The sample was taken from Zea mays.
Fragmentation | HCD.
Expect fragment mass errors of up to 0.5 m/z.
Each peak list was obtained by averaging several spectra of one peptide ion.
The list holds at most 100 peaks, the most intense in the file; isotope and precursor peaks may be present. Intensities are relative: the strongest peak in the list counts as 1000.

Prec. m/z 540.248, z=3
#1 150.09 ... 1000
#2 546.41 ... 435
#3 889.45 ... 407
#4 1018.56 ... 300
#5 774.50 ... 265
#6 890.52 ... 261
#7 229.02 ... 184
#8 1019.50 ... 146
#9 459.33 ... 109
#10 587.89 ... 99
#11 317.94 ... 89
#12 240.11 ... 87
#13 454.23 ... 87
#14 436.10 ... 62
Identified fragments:
mz,ion
229.02,b3
436.10,y8-18^2
546.41,y5
774.50,y7
889.45,y8
890.52,y8 isotope
1018.56,y9
1019.50,y9 isotope
Match: NGGSGDLEDDLAGKDR
Reliability: 90%
Elemental formula: C63H103N21O29
Monoisotopic mass: 1617.7231 Da
Share of listed intensity explained: 58%
Cleavages seen: 5 of 15